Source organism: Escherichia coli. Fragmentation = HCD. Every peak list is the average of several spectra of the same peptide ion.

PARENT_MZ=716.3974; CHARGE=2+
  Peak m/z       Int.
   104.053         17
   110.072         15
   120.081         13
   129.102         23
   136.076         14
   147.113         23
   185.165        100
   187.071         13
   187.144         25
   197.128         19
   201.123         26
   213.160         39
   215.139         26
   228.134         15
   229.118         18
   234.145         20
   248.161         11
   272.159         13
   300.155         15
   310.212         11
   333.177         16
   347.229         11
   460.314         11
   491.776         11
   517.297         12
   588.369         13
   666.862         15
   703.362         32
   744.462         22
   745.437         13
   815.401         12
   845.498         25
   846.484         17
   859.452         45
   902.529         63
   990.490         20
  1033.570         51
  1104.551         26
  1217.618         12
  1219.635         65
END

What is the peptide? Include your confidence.
VLN[Deamidated]AMGTGVQLLSK
Reliability: 99%
Competing matches: none in contention

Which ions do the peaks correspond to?
immonium M = 104.053, y1-H2O = 129.102, y1 = 147.113, a2 = 185.165, int. N[Deamidated]A = 187.071, int. LS = 201.123, b2 = 213.160, int. VQ = 228.134, int. LN[Deamidated] = 229.118, y2 = 234.145, int. LN[Deamidated]A = 300.155, y3 = 347.229, y4 = 460.314, y5 = 588.369, y13++ = 666.862, y7 = 744.462, y9 = 902.529, y10 = 1033.570, y12 = 1219.635

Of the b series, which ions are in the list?
b2.

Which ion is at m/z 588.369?
You are looking at y5 at m/z 588.369, which corresponds to the last 5 residues (QLLSK), charge 1+.